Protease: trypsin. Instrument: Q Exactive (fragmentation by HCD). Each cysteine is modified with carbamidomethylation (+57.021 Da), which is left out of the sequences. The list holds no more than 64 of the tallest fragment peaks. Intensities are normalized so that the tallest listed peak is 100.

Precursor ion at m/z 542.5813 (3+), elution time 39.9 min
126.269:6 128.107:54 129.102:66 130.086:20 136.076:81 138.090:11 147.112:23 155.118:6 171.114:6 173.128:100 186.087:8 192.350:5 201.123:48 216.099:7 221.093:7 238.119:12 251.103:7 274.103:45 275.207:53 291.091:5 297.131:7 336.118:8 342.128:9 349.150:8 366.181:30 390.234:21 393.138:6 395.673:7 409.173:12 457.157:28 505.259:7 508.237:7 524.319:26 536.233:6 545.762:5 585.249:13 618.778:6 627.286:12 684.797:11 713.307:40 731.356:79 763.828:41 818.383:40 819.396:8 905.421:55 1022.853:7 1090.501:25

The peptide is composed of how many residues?
Number of residues: 15.

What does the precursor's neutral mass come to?
1624.722 Da, calculated as (m/z − 1.00728) × 3.

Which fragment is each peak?
147.112 y1 +K
275.207 y2 +K
390.234 y3 +D
505.259 y4 +D
731.356 y6 +PE
366.181 y6^2+
818.383 y7 +S
905.421 y8 +S
1090.501 y10 +GQ
627.286 y11^2+ +Y
684.797 y12^2+ +D
713.307 y13^2+ +G
763.828 y14^2+ +T
201.123 b2 +VT
536.233 b5 +GDY
129.102 y1-H2O
130.086 y1-NH3
508.237 y9-H2O^2+
173.128 a2
186.087 internal GQ
216.099 internal QS
221.093 internal YG
274.103 internal TGD
336.118 internal GDY
342.128 internal PED
349.150 internal YGQ
393.138 internal GDYG
457.157 internal PEDD
585.249 internal PEDDK
136.076 immonium Y

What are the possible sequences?
VTGDYGQSSPEDDKK
Est. probability: 0.99

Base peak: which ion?
The peak at m/z 173.128 is the ion a2, which here means the first 2 residues (VT), charge 1+, minus CO.

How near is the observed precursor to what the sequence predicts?
Calculated m/z 542.5812 implies an error of +0.3 ppm.

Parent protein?
MICOS complex subunit (TRIADDRAFT_58187, B3S140, Trichoplax adhaerens), residues 296 to 310.

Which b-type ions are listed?
b2 and b5.